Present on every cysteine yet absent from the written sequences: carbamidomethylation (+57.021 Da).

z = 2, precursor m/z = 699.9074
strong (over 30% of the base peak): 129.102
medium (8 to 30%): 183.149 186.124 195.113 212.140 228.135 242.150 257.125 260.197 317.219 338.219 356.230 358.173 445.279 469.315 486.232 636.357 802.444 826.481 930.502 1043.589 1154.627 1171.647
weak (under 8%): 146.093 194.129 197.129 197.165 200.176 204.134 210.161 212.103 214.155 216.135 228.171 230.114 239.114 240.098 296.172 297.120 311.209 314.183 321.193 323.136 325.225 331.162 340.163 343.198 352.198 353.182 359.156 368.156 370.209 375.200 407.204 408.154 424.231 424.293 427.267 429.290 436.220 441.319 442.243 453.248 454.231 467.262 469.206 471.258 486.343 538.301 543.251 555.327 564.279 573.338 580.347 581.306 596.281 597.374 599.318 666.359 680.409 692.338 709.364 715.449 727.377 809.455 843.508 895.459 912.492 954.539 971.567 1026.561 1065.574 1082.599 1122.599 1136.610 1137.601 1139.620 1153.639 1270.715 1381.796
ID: KVQLQTQQQGKL
Confidence: 99%
Alternative assignments: none
Modified residues: none
Molecular formula: C60H107N19O19
Calculated monoisotopic mass: 1397.7991 Da
Intensity explained: 39%
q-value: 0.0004
Observed mass: 1397.800 Da
Fragment assignments: 260.197 y2+, 317.219 y3+, 445.279 y4+, 573.338 y5+, 802.444 y7+, 930.502 y8+, 1043.589 y9+, 1171.647 y10+, 1270.715 y11+, 228.171 b2+, 356.230 b3+, 469.315 b4+, 597.374 b5+, 826.481 b7+, 954.539 b8+, 1082.599 b9+, 1139.620 b10+, 427.267 y4-H2O+, 912.492 y8-H2O+, 1026.561 y9-NH3+, 1153.639 y10-H2O+, 1154.627 y10-NH3+, 210.161 b2-H2O+, 338.219 b3-H2O+, 580.347 b5-NH3+, 680.409 b6-H2O+, 809.455 b7-NH3+, 1065.574 b9-NH3+, 1122.599 b10-NH3+, 200.176 a2+, 441.319 a4+, 314.183 internal-QGK, 340.163 internal-QTQ-H2O, 343.198 internal-LQT, 358.173 internal-QTQ, 370.209 internal-QLQ, 442.243 internal-QQGK, 471.258 internal-QLQT, 486.232 internal-QTQQ

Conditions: Taxonomy: Caenorhabditis elegans. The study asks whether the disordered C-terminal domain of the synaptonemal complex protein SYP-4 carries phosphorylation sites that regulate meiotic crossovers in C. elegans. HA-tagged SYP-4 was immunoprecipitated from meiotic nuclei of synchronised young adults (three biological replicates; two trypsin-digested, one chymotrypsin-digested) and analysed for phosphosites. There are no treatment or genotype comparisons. Conditions of this sample: strain: syp-4::ha(ie29); gfp::cosa-1(meIs8); genotype: HA-tagged SYP-4, GFP-tagged COSA-1; material: meiotic nuclei from germline; time: young adult (48 hours after L1); medium: peptone-enriched nematode growth medium with E. coli OP50; treatment: bait: anti-HA antibody (SYP-4::HA); extract: anti-HA immunoprecipitation, in-gel digestion. Proteins were proteolysed with chymotrypsin.